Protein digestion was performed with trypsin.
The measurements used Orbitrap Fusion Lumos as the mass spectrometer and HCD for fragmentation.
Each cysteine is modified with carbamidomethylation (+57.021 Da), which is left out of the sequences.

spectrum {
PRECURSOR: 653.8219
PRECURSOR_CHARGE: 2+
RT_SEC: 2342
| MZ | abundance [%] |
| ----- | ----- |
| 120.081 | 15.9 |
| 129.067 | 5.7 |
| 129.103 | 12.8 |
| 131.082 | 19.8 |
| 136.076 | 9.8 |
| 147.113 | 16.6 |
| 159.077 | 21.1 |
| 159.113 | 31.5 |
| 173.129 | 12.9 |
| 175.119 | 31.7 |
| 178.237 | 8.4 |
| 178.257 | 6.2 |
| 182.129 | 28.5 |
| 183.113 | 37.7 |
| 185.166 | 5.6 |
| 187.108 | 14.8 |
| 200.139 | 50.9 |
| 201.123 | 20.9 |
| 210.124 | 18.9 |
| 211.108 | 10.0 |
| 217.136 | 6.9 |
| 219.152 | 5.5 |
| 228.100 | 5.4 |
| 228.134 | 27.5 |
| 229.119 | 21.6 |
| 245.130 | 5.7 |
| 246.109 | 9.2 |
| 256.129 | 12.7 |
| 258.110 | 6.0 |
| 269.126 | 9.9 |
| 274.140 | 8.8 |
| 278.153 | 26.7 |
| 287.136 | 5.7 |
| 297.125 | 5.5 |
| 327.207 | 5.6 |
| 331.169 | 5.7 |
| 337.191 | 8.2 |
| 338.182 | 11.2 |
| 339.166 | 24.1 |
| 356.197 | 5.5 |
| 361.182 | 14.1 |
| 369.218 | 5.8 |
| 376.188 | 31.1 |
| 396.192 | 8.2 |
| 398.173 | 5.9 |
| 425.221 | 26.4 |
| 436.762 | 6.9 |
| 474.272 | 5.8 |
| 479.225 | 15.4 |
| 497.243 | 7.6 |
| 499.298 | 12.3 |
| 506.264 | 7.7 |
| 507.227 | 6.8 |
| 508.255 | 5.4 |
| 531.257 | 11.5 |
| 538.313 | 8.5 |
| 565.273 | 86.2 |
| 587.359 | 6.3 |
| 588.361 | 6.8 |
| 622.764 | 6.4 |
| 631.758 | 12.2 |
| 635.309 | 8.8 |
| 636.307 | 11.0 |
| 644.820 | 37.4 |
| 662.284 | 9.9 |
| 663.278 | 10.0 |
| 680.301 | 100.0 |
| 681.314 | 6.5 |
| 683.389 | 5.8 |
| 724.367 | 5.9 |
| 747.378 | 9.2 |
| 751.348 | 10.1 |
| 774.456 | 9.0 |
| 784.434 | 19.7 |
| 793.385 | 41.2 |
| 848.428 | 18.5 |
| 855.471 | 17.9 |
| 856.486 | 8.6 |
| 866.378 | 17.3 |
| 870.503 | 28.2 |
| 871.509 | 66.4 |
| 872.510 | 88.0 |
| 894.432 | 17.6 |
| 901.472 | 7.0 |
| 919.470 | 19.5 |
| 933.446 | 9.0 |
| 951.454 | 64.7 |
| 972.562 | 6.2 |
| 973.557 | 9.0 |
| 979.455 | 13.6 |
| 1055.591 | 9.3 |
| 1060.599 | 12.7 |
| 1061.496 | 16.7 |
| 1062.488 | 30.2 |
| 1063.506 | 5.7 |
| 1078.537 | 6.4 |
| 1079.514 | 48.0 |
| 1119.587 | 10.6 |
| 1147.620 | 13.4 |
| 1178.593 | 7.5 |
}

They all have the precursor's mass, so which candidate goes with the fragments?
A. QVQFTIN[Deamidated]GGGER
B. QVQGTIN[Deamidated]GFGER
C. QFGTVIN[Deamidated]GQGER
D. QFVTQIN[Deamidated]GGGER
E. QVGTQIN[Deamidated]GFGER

Answer B: QVQGTIN[Deamidated]GFGER.

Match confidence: 99%
Fragment annotation:
120.08	immonium F
131.08	int. GT-CO
159.08	int. GT
175.12	y1
200.14	a2
201.12	int. IN[Deamidated]-CO
210.12	b2-H2O
211.11	b2-NH3
228.13	b2
229.12	int. IN[Deamidated]
287.14	y2-NH3
338.18	b3-H2O
339.17	b3-NH3
356.20	b3
361.18	y3
396.19	b4-NH3
508.26	y4
531.26	y10-H2O^2
565.27	y5
644.82	precursor-H2O^2
662.28	y6-H2O
663.28	y6-NH3
680.30	y6
724.37	b7-H2O
793.39	y7
894.43	y8
933.45	y9-H2O
951.45	y9
1061.50	y10-H2O
1062.49	y10-NH3
1079.51	y10